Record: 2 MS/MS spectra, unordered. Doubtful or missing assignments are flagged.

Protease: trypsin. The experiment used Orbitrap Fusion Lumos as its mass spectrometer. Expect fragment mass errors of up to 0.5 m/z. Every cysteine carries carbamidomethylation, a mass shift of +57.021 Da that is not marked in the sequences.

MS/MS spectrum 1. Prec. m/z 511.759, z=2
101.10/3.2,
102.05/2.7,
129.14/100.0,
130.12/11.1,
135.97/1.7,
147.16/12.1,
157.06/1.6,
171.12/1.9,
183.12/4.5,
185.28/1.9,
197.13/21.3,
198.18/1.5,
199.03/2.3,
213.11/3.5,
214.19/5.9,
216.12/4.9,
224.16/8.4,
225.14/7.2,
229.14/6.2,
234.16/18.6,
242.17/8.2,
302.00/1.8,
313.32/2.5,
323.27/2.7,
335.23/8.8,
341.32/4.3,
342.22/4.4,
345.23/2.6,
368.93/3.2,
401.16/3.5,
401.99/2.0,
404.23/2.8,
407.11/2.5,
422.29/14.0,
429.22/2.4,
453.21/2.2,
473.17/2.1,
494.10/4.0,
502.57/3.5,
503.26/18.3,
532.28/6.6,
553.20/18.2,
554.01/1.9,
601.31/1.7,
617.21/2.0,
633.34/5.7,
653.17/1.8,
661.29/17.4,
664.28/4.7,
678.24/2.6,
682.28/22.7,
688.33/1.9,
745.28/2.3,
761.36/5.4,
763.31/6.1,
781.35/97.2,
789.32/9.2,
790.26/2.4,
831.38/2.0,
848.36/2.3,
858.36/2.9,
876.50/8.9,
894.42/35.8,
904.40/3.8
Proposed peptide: KQNETSTSK [80%] or RLMMEQSK [10%]
Labelled peaks, taking the likeliest candidate:
| m/z | ion |
|---|---|
| 101.10 | a1 |
| 129.14 | y1-H2O |
| 147.16 | y1 |
| 216.12 | y2-H2O |
| 229.14 | a2 |
| 234.16 | y2 |
| 335.23 | y3 |
| 404.23 | y4-H2O |
| 422.29 | y4 |
| 601.31 | b5 |
| 688.33 | b6 |
| 789.32 | b7 |
| 790.26 | b7 iso1 |
| 858.36 | b8-H2O |
| 876.50 | b8 |
| 894.42 | y8 |

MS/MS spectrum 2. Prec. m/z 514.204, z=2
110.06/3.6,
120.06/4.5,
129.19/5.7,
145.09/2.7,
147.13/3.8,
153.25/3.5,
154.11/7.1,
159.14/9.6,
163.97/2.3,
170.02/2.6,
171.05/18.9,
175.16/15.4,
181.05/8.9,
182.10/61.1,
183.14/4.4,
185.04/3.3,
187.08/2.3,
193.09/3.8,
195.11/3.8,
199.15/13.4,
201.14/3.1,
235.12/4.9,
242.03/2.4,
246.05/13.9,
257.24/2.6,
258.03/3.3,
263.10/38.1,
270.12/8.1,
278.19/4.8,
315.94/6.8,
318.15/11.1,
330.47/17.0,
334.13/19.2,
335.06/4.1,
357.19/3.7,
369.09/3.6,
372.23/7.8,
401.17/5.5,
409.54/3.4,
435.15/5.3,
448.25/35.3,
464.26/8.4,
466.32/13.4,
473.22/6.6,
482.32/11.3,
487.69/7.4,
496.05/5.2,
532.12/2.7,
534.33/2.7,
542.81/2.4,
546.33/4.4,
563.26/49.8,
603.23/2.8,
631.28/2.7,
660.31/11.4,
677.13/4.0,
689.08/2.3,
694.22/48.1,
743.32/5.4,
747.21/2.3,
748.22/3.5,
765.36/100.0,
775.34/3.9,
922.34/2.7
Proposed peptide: DM[Oxidation]AMDLCR [50%] or DM[Oxidation]AMDICR [50%]
Labelled peaks, taking the likeliest candidate:
| m/z | ion |
|---|---|
| 175.16 | y1 |
| 235.12 | a2 |
| 246.05 | b2-NH3 |
| 263.10 | b2 |
| 318.15 | y2-NH3 |
| 334.13 | b3 |
| 448.25 | y3 |
| 546.33 | y4-NH3 |
| 563.26 | y4 |
| 694.22 | y5 |
| 765.36 | y6 |